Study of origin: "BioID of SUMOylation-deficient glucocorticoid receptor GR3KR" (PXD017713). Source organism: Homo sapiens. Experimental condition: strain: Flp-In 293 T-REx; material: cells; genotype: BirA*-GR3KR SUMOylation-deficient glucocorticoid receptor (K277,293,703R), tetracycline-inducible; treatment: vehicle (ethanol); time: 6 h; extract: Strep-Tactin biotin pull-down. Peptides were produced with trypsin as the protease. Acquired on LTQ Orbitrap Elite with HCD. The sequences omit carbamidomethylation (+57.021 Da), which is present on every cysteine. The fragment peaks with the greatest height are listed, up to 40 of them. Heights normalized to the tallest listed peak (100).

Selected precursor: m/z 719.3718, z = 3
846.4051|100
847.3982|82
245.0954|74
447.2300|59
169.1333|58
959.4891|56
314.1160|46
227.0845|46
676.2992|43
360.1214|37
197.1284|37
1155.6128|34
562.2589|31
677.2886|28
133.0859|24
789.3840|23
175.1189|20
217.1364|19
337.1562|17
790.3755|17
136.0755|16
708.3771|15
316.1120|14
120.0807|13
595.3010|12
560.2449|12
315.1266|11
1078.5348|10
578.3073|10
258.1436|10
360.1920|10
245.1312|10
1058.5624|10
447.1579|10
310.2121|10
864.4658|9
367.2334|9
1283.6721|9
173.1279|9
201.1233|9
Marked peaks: 846.4051 [y9]; 447.2300 [y5]; 169.1333 [internal PV-CO]; 959.4891 [y10]; 676.2992 [y7]; 197.1284 [internal PV]; 1155.6128 [y12]; 562.2589 [y6]; 789.3840 [y8]; 175.1189 [y1]; 217.1364 [a2]; 316.1120 [internal DQ[+0.9840]A]; 560.2449 [b5]; 578.3073 [y12^2+]; 258.1436 [internal TVG]; 245.1312 [b2]; 1058.5624 [y11]; 310.2121 [internal PVI]; 367.2334 [internal PVIG]; 1283.6721 [y14]; 173.1279 [internal TV-CO]; 201.1233 [internal TV]
Best hit: IMDQ[+0.9840]AITVGAPVIGLNDSGGAR
Assignment confidence: highly likely, 90%
Mass error: -0.3 ppm | Backbone bonds with an ion: 12 of 21 | Neutral mass: 2155.094 Da